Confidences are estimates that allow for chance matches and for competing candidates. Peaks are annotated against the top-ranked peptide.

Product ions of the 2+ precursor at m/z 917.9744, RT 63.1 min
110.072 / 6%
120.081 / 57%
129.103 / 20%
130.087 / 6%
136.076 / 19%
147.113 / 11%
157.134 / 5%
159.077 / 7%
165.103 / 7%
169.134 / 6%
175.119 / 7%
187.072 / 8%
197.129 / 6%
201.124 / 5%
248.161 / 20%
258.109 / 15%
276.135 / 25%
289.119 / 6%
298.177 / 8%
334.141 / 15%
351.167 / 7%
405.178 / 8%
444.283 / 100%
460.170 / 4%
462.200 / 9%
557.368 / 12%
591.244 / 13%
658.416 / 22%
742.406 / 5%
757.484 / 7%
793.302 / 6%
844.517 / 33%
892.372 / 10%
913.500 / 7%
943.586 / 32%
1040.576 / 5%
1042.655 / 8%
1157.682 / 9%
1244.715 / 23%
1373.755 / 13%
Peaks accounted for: 147.11 y1 +K, 248.16 y2 +T, 444.28 y4 +PV, 557.37 y5 +L, 658.42 y6 +T, 757.48 y7 +V, 844.52 y8 +S, 943.59 y9 +V, 1042.66 y10 +V, 1157.68 y11 +D, 1244.72 y12 +S, 1373.76 y13 +E, 187.07 b2 +DA, 334.14 b3 +F, 462.20 b4 +Q, 591.24 b5 +E, 793.30 b7 +SD, 892.37 b8 +V, 129.10 y1-H2O, 130.09 y1-NH3, 742.41 y14-H2O++, 159.08 a2, 169.13 internal PV-CO, 197.13 internal PV, 201.12 internal VT, 258.11 internal QE, 276.14 internal FQ, 298.18 internal PVT, 405.18 internal FQE, 460.17 internal QESD, 120.08 imm. F
Proposed sequence: DAFQESDVVSVTLPVTK (0.99)
Elemental formula: C81H131N19O29 | Mass error: -1.0 ppm | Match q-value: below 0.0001 | Neutral mass: 1833.934 Da

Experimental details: Sample conditions: organism: mouse cecal microbiota; treatment: 100% U-13C glucose labelling; medium: deoxygenated M9 medium with 0.3 g/L sodium thioglycolate; setting: anaerobic incubation. The protein sample was treated with trypsin for digestion. Instrument: Orbitrap Fusion Lumos (fragmentation by HCD).